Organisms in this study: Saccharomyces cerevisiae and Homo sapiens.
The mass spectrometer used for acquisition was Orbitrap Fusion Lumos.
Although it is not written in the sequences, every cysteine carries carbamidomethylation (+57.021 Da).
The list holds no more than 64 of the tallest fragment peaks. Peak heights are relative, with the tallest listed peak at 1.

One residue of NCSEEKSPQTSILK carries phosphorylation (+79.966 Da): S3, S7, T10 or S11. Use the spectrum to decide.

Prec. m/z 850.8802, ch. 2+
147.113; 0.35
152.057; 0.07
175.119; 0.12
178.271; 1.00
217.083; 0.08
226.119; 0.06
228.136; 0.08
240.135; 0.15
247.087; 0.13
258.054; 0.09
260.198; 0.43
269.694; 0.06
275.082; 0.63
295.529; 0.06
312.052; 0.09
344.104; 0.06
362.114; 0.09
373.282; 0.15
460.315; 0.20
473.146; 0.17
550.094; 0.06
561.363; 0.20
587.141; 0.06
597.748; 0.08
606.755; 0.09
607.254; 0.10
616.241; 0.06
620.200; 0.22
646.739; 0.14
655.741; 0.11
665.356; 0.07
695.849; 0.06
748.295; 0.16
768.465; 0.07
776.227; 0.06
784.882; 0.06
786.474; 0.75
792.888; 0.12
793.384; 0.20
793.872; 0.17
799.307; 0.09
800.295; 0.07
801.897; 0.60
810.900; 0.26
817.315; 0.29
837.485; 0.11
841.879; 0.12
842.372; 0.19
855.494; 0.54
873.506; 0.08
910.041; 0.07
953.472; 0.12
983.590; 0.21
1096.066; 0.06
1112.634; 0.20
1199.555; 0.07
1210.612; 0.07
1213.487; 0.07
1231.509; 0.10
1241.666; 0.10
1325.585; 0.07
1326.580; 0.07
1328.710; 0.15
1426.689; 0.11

Localized to S7: NCSEEKS(ph)PQTSILK. Supporting ion data: y5+ at 561.363 and y7+ at 786.474. Fit: S7, not T10. A modification at S7 accounts for b5+ at 620.200, b6+ at 748.295 and y8+ at 953.472, whereas one at S3 does not. S7 accounts for y4+ at 460.315, y5+ at 561.363 and y7+ at 786.474, which S11 cannot do.

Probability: 99%
Peak annotations: y1+ (147.113), int. SE (217.083), int. PQ (226.119), a2+ (247.087), b2-NH3+ (258.054), y2+ (260.198), b2+ (275.082), b3-H2O+ (344.104), b3+ (362.114), y3+ (373.282), y4+ (460.315), b4-H2O+ (473.146), y5+ (561.363), b5+ (620.200), b11-H2O++ (655.741), b6+ (748.295), y7-H2O+ (768.465), y7+ (786.474), prec-H3PO4++ (801.897), b7-H3PO4+ (817.315), prec-H2O++ (841.879), prec-NH3++ (842.372), y8-H3PO4+ (855.494), y8+ (953.472), y9-H3PO4+ (983.590), y10-H3PO4+ (1112.634), y10+ (1210.612), y12-H3PO4+ (1328.710), y12+ (1426.689)